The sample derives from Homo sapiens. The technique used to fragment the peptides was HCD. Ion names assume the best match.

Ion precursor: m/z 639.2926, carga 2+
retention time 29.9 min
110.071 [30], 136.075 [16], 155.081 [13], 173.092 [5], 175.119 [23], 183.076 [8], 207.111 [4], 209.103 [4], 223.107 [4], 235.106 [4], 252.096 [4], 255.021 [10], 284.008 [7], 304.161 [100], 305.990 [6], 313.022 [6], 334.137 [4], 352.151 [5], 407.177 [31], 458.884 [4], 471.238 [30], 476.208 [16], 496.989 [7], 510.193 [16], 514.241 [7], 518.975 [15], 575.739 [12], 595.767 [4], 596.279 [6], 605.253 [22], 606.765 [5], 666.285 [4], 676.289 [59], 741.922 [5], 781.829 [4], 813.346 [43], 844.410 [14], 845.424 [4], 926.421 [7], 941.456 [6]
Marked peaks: y1 at 175.119, y2 at 304.161, y4 at 476.208, y5 at 605.253, y6 at 676.289, y7 at 813.346, y7^2 at 407.177, y8 at 926.421, y9^2 at 514.241, y10^2 at 595.767, b3 at 352.151, b3-H2O at 334.137, a2 at 223.107, internal HA at 209.103, imm. H at 110.071, imm. Y at 136.075
Possible peptides:
1) SYTIHAEGDER (99%)
Monoisotopic mass: 1276.5684 Da
Bonds covered: 9 of 10
From protein: Malonate--CoA ligase ACSF3, mitochondrial (ACSF3, Q4G176)
Residues: 400-410
Species: Homo sapiens
Measured neutral mass: 1276.571 Da
Residues whose order the peaks leave open: G8-D9